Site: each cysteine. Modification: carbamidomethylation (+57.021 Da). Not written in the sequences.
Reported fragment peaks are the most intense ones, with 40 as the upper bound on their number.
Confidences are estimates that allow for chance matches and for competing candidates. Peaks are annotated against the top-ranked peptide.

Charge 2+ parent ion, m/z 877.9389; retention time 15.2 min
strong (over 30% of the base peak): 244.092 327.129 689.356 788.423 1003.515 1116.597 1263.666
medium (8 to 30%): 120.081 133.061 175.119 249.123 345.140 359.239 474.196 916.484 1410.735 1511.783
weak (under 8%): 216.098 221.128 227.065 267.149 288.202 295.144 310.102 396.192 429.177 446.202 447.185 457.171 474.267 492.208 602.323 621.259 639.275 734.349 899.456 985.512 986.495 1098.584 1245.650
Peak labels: 175.119 y_1 +R, 288.202 y_2 +L, 359.239 y_3 +A, 474.267 y_4 +D, 602.323 y_5 +Q, 689.356 y_6 +S, 788.423 y_7 +V, 916.484 y_8 +Q, 1003.515 y_9 +S, 1116.597 y_10 +L, 1263.666 y_11 +F, 1410.735 y_12 +F, 1511.783 y_13 +T, 244.092 b_2 +DQ, 345.140 b_3 +T, 492.208 b_4 +F, 639.275 b_5 +F, 899.456 y_8-NH3, 985.512 y_9-H2O, 986.495 y_9-NH3, 1098.584 y_10-H2O, 1245.650 y_11-H2O, 227.065 b_2-NH3, 327.129 b_3-H2O, 474.196 b_4-H2O, 621.259 b_5-H2O, 734.349 b_6-H2O, 216.098 a_2, 221.128 int. TF-CO, 249.123 int. TF, 267.149 int. FF-CO, 295.144 int. FF, 396.192 int. TFF, 120.081 immonium F
Top hit: DQTFFLSQVSQDALR
Match probability: 99%
Modified residues: none
Mass error: -0.2 ppm
Matched intensity: 95%
Cleavages seen: 13 of 14
Precursor neutral mass: 1753.863 Da
Order taken from the database: D1-Q2

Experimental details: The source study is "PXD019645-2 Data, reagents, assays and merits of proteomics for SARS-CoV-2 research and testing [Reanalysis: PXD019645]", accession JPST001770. The sample was digested using trypsin. Spectra were acquired on Orbitrap Fusion Lumos.